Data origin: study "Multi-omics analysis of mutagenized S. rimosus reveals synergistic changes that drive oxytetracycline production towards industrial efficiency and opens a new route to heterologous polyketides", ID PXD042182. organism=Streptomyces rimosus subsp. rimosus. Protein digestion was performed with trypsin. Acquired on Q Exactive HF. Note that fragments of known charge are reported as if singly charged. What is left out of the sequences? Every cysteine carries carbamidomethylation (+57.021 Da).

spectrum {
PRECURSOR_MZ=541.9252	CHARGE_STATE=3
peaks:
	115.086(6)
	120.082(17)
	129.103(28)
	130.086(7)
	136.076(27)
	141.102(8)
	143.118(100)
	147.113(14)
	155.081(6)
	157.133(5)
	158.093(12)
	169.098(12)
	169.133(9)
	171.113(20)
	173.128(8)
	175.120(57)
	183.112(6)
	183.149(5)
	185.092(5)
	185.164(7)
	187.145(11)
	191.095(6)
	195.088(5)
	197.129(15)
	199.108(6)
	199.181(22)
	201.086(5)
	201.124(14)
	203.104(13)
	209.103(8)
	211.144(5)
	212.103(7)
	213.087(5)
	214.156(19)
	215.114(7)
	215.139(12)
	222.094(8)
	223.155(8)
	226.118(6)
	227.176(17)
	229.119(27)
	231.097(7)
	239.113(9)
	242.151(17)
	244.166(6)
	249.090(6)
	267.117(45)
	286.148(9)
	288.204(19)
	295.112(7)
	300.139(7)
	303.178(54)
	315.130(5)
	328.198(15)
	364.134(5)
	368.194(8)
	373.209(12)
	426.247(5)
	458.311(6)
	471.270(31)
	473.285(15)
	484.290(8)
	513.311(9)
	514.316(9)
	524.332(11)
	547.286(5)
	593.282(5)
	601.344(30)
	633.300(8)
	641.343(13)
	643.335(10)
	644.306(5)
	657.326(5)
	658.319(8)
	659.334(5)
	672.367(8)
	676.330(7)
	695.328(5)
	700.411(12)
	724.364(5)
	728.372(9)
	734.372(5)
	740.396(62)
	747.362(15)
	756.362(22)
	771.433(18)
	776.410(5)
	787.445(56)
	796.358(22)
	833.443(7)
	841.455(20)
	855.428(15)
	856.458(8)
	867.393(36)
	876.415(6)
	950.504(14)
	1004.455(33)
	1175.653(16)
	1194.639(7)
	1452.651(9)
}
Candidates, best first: {"GLM[Oxidation]TTVHAYTNDQR at M+1": "very likely, 85%"}
Formula: C67H107N21O24S | Explained intensity: 30% | Bonds covered: 7 of 13 | Precursor neutral mass: 1622.754 Da (M+1 peak)
Marked peaks:
a2	143.118
y1	175.120
y2	303.178
y7	867.393
y8	1004.455
immonium Y	136.076
b7	756.362
y6	796.358
b2	171.113
y1-17	158.093
a7	728.372
y12	1452.651
y2-17	286.148
y5	633.300
b3-18	300.139
y11-18(2+)	644.306